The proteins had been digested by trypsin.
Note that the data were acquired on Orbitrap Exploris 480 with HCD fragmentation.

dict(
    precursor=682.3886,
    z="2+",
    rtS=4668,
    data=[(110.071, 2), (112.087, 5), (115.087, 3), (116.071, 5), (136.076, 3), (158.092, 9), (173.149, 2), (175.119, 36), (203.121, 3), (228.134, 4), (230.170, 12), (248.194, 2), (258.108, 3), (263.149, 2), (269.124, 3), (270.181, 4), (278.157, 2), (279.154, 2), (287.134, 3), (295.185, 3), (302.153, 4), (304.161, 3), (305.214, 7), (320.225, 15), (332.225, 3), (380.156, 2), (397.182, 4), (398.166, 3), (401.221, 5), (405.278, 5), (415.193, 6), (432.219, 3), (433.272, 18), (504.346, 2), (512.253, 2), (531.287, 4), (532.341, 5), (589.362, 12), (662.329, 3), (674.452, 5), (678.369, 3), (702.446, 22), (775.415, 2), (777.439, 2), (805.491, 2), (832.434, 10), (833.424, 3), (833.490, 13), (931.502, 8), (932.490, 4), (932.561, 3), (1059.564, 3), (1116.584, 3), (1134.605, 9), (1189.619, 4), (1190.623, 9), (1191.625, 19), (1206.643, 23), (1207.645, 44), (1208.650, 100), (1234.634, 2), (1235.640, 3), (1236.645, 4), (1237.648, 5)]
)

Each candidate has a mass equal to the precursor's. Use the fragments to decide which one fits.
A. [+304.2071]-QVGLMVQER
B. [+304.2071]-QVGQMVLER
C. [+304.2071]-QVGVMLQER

Candidate A. Match counts for b and y ions: 14 for A, 8 for B and 10 for C.

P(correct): 0.99
Peak annotations:
- immonium R-NH3, 112.087
- y1-NH3, 158.092
- y1, 175.119
- internal VGL, 270.181
- y2-NH3, 287.134
- internal GLM, 302.153
- y2, 304.161
- tag ion, 305.214
- internal VGLM, 401.221
- a1, 405.278
- y3-NH3, 415.193
- y3, 432.219
- b1, 433.272
- a2, 504.346
- y4, 531.287
- b2, 532.341
- b3, 589.362
- y5, 662.329
- a4, 674.452
- b4, 702.446
- y6, 775.415
- a5, 805.491
- y7, 832.434
- b5, 833.490
- y8, 931.502
- b6, 932.561